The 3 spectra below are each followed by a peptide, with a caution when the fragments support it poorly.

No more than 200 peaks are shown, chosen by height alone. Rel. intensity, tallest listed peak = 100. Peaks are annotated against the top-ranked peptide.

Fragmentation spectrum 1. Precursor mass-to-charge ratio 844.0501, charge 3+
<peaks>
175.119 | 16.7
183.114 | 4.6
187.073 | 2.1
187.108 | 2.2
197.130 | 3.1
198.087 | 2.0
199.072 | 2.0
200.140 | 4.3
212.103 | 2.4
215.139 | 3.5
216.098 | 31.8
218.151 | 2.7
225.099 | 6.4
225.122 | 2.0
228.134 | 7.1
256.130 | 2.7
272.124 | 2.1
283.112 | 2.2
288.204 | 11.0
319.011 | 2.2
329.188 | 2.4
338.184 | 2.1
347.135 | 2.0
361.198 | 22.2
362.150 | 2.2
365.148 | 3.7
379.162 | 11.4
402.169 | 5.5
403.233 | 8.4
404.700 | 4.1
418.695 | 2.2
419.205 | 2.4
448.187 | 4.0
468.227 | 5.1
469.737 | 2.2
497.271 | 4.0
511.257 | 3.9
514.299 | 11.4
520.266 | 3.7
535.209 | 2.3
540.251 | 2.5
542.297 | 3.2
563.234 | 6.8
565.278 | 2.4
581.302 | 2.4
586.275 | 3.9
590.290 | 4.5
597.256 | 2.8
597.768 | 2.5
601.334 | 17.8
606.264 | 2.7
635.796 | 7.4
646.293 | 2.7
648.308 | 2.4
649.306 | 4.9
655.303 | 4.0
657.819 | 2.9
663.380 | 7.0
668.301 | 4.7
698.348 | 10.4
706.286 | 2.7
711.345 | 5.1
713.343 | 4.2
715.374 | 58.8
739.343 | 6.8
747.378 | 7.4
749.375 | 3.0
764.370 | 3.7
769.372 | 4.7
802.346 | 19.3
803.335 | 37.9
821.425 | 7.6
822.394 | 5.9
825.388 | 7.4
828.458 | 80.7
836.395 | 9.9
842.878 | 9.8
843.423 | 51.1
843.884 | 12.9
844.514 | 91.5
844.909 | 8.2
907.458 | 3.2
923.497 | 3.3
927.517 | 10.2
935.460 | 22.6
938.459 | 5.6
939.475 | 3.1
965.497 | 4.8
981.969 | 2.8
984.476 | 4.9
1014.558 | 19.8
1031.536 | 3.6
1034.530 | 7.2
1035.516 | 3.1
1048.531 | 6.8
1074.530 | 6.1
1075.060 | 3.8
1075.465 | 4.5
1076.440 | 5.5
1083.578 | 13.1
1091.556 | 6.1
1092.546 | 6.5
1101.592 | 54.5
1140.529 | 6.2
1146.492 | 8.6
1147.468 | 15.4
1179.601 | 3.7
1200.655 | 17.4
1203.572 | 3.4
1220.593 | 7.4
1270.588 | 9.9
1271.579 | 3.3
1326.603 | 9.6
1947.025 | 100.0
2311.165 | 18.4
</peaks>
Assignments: [(175.119, "y1"), (361.198, "y2"), (706.286, "y5"), (803.335, "y6"), (402.169, "y6 2+"), (1076.440, "y9"), (1147.468, "y10"), (225.099, "b2"), (711.345, "b7"), (825.388, "b9"), (938.459, "b10"), (469.737, "b10 2+"), (520.266, "b11 2+"), (1270.588, "b13"), (635.796, "b13 2+"), (565.278, "b6-H2O"), (511.257, "b11-H2O 2+")]
Possible sequences:
1) SHTVSAQGGITC[Carbamidomethyl]AIASADPN[Deamidated]DDWR, 95%
Elemental formula: C104H160N32O40S
Bond coverage: 12 of 23
Neutral mass: 2529.128 Da

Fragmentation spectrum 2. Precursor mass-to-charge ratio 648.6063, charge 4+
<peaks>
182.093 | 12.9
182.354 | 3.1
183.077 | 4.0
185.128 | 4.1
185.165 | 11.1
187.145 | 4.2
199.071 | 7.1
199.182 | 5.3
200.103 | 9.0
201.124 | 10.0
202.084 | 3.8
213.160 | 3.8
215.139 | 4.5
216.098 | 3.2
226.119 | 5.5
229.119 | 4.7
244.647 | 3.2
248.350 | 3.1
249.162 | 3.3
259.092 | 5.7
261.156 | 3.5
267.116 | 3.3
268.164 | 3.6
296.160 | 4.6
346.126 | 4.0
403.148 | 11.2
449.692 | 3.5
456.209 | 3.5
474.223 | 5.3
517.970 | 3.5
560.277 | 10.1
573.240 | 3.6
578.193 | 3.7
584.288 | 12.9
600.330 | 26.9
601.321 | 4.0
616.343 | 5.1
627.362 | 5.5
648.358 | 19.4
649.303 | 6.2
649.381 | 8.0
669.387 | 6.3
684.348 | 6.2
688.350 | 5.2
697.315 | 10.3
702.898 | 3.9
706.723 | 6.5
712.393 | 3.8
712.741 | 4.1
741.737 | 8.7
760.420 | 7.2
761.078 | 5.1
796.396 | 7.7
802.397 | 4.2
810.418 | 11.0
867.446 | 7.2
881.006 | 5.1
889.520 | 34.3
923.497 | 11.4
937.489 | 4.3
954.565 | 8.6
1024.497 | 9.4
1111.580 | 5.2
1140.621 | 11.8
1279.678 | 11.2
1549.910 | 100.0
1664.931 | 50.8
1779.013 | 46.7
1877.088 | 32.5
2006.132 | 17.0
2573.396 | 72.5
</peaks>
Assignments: [(261.156, "y2"), (600.330, "y5"), (1549.910, "y13"), (1664.931, "y14"), (889.520, "y15 2+"), (1877.088, "y16"), (2006.132, "y17"), (669.387, "y17 3+"), (712.393, "y18 3+"), (760.420, "y20 3+"), (200.103, "b2"), (881.006, "y15-NH3 2+"), (182.093, "b2-H2O"), (183.077, "b2-NH3"), (296.160, "b3-NH3"), (697.315, "b7-H2O"), (796.396, "b8-H2O"), (1024.497, "b10-H2O"), (1279.678, "b12-H2O"), (810.418, "b15-H2O 2+"), (867.446, "b16-NH3 2+"), (923.497, "b17-H2O 2+"), (185.128, "int. AI"), (185.165, "int. VI-CO"), (201.124, "int. EV-CO"), (213.160, "int. VI"), (229.119, "int. EV"), (259.092, "int. EE"), (346.126, "int. SEE"), (403.148, "int. GSEE")]
Possible sequences:
1) QAIGSEEVIDVRPAD[Carbamidomethyl]LIKPELNK, 25%
2) QAIGSEEVIDVRPADLIK[Carbamidomethyl]PELNK, 5%
Neutral mass: 2590.396 Da

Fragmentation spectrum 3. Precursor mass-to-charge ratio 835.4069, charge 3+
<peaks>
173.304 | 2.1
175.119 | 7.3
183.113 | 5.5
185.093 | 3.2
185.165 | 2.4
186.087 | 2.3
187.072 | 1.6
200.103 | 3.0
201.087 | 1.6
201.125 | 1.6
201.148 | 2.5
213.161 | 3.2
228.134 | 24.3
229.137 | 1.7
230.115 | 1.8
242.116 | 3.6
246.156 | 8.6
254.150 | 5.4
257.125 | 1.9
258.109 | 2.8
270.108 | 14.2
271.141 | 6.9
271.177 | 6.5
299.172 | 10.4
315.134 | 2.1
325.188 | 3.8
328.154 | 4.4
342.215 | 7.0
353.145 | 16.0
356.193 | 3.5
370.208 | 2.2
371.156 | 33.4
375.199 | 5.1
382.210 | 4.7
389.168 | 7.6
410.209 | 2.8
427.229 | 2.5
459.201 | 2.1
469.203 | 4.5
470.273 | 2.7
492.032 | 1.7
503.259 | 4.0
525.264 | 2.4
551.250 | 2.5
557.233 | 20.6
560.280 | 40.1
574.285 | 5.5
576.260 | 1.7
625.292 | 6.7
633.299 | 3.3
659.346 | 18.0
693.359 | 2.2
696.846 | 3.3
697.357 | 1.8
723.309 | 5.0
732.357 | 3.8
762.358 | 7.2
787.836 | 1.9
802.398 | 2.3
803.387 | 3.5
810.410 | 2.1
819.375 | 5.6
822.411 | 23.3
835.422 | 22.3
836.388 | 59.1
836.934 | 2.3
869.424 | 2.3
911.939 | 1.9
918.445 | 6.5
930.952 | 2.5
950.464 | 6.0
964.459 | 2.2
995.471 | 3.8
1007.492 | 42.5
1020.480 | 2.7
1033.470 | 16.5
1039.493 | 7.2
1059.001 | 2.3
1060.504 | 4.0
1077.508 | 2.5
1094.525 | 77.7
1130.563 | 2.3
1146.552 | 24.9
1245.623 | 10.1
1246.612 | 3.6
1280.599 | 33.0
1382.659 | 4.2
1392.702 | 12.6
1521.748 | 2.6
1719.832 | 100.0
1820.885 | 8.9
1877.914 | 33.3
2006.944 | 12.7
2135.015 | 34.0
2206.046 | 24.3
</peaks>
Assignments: [(175.119, "y1"), (625.292, "y5"), (819.375, "y6"), (918.445, "y7"), (1033.470, "y8"), (1146.552, "y9"), (1245.623, "y10"), (1392.702, "y11"), (696.846, "y11 2+"), (1521.748, "y12"), (1719.832, "y14"), (1820.885, "y15"), (1877.914, "y16"), (2006.944, "y17"), (1039.493, "y18 2+"), (2135.015, "y19"), (2206.046, "y20"), (228.134, "b3"), (299.172, "b4"), (370.208, "b5"), (427.229, "b6"), (551.250, "y4-NH3"), (803.387, "y13-NH3 2+"), (930.952, "y16-NH3 2+"), (995.471, "y17-NH3 2+"), (1059.001, "y19-H2O 2+"), (271.177, "a4"), (342.215, "a5"), (185.165, "int. VI-CO"), (187.072, "int. EG"), (200.103, "int. AAG"), (201.087, "int. AE"), (213.161, "int. VI"), (258.109, "int. GAE"), (271.141, "int. AAAG"), (574.285, "int. PTEFV"), (229.137, "b3 isotope")]
Possible sequences:
1) GVAAAGAEGTPTEFVIDVH[Carbamidomethyl]GETYR, 60%
2) GVAAAGAEGTPTEFVIDVHGE[Carbamidomethyl]TYR, 10%
Neutral mass: 2503.199 Da

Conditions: Sample source (organism): Pseudomonas aeruginosa BWHPSA046. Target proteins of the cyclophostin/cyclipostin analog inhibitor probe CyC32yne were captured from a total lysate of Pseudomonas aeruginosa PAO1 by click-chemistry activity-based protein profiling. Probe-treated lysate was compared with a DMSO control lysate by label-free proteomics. Digest: trypsin. Measured on Q Exactive Plus. Processing: isotope clusters collapsed and converted to charge 1; other peaks left as measured.